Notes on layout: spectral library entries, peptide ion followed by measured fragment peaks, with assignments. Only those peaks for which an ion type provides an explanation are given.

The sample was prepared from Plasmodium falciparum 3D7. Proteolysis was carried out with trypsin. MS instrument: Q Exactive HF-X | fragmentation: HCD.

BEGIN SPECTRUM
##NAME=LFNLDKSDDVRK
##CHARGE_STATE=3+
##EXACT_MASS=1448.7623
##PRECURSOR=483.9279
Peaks
120.081, 10000 imm(F); 129.103, 3252 y1-H2O; 147.113, 1851 y1;
200.140, 1220 internal-NL-CO; 228.135, 801 internal-NL; 233.165, 3296 a2;
261.160, 873 b2; 262.119, 850 internal-FN; 343.160, 250 internal-NLD;
375.203, 392 b3; 402.284, 1971 y3; 481.749, 488 y8^2;
517.308, 375 y4; 595.311, 1135 y10^2; 660.337, 381 y11-NH3^2;
668.849, 804 y11^2; 669.349, 872 y11^2 iso1; 719.373, 1329 y6;
847.458, 479 y7; 962.491, 812 y8
END SPECTRUM
Conf.: 99%

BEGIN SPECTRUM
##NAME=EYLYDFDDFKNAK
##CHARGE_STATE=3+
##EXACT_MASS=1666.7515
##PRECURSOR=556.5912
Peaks
136.076, 10000 imm(Y); 353.185, 575 y6-NH3^2; 378.133, 343 internal-DFD;
460.288, 611 y4; 492.749, 618 y8^2; 550.257, 1227 y9^2;
607.358, 566 y5; 631.790, 650 y10^2; 722.381, 628 y6;
837.410, 1003 y7; 984.480, 1276 y8; 1099.515, 914 y9
END SPECTRUM
Conf.: 99%

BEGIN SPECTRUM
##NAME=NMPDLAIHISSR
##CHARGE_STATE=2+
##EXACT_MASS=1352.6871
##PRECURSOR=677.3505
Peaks
218.096, 7086 a2; 326.172, 2805 internal-PDL; 349.184, 1407 y3;
397.209, 2751 internal-PDLA; 448.768, 1269 y8^2; 462.265, 1475 y4;
546.303, 4299 y10-NH3^2; 554.810, 9395 y10^2; 599.330, 5031 y5;
712.414, 3181 y6; 783.449, 3977 y7; 896.536, 2032 y8;
1011.559, 1911 y9; 1092.541, 1214 b10; 1108.613, 10000 y10
END SPECTRUM
Conf.: 99%

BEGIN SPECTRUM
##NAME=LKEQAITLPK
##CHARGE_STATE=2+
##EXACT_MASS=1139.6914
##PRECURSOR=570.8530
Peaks
84.045, 598 imm(E-H2O); 84.082, 2256 imm(K-NH3); 86.097, 6270 imm(L/I);
129.103, 10000 y1-H2O; 147.113, 2197 y1; 244.166, 3738 y2;
357.251, 568 y3; 371.229, 431 b3; 458.297, 410 y4;
642.424, 317 y6; 770.474, 285 y7; 899.519, 1548 y8
END SPECTRUM
Conf.: 99%